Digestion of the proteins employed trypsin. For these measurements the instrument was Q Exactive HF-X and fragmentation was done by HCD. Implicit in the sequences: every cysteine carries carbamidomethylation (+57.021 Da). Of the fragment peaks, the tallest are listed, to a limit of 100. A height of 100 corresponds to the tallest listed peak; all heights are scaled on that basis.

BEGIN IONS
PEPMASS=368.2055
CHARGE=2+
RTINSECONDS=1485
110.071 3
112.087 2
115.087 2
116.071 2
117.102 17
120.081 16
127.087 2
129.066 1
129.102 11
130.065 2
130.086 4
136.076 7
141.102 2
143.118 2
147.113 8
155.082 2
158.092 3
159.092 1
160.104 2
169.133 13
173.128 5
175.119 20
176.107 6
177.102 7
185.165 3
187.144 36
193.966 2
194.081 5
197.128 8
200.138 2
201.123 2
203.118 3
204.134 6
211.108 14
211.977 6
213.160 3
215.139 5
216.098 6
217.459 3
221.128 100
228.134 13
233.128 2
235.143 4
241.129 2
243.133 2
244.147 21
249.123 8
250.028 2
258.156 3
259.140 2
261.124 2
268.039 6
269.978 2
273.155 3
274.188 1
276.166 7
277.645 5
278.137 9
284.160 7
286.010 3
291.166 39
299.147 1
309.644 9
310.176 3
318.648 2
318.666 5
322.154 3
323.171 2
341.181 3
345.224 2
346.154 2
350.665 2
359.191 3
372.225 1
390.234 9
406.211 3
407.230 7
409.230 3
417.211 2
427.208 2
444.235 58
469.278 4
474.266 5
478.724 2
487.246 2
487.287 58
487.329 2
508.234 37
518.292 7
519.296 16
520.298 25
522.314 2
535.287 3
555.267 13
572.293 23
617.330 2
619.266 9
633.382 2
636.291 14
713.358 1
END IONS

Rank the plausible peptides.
{"TFPVSGK": "99%"}

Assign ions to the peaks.
120.081 [imm(F)], 129.102 [y1-H2O], 130.086 [y1-NH3], 147.113 [y1], 204.134 [y2], 221.128 [a2], 235.143 [y5-H2O++], 244.147 [y5++], 249.123 [b2], 273.155 [y3-H2O], 284.160 [internal PVS], 291.166 [y3], 341.181 [internal PVSG], 372.225 [y4-H2O], 390.234 [y4], 469.278 [y5-H2O], 487.287 [y5], 617.330 [y6-NH3]

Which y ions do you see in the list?
y1, y2, y3, y4 and y5.

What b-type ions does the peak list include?
b2.

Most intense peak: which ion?
mz=221.128; ion=a2; description=the first 2 residues (TF), charge 1+, minus CO